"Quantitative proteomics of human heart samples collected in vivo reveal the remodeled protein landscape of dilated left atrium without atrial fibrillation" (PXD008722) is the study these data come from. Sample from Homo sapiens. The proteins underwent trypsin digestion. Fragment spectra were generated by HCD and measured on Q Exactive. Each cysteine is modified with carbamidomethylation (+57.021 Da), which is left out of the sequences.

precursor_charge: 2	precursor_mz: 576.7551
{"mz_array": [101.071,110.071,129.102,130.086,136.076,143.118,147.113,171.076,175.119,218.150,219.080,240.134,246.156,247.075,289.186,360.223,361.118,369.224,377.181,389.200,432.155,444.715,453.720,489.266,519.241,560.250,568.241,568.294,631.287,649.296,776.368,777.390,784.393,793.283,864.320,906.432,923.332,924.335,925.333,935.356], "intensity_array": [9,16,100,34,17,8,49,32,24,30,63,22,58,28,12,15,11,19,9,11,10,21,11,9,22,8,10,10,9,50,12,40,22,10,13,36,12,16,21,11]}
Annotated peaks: 147.11 y1 +K, 218.15 y2 +A, 289.19 y3 +A, 360.22 y4 +A, 489.27 y5 +E, 649.30 y6 +C, 777.39 y7 +K, 389.20 y7^2+, 906.43 y8 +E, 453.72 y8^2+, 519.24 y9^2+ +M, 247.08 b2 +DM, 793.28 b6, 864.32 b7 +A, 935.36 b8 +A, 129.10 y1-H2O, 130.09 y1-NH3, 631.29 y6-H2O, 444.72 y8-H2O^2+, 219.08 a2, 568.24 prec-NH3^2+, 361.12 internal-CEA, 432.16 internal-CEAA
Sequence: DMEKCEAAAK
Match confidence: confident
Modified residues: only the fixed ones
Molecular formula: C45H77N13O18S2
Precursor mass error: +0.5 ppm
Explained intensity: 66%
Cleavages seen: 9 of 9
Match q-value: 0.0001
Residues whose order the peaks leave open: none